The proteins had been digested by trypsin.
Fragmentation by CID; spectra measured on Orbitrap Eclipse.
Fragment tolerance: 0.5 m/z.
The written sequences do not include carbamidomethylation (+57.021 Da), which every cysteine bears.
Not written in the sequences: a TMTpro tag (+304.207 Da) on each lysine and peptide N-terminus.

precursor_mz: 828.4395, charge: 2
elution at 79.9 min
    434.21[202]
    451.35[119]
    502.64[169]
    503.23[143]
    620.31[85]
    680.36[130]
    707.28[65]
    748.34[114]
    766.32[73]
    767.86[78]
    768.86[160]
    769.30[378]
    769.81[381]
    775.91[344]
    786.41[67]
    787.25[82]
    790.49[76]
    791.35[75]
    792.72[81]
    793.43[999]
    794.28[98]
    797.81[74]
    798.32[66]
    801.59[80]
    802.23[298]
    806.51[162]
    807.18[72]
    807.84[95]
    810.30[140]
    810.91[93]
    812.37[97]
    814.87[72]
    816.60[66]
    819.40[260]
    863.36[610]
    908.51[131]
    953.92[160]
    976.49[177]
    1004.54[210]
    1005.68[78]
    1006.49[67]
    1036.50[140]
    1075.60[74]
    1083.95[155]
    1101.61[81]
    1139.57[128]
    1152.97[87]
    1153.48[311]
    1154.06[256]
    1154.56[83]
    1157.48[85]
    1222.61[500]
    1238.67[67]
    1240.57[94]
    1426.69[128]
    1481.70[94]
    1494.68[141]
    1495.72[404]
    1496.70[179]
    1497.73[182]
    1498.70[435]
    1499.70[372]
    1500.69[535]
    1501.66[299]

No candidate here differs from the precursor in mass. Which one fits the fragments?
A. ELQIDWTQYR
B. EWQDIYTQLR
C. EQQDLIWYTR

B, i.e. EWQDIYTQLR.

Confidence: 99%
Fragment annotation:
b1: 434.21
b2: 620.31
y5: 680.36
b3: 748.34
y6: 793.43
y6 isotope: 794.28
precursor-H2O++: 819.40
b4: 863.36
y7: 908.51
b5: 976.49
y8: 1036.50
b6: 1139.57
y9: 1222.61
b7: 1240.57
b9: 1481.70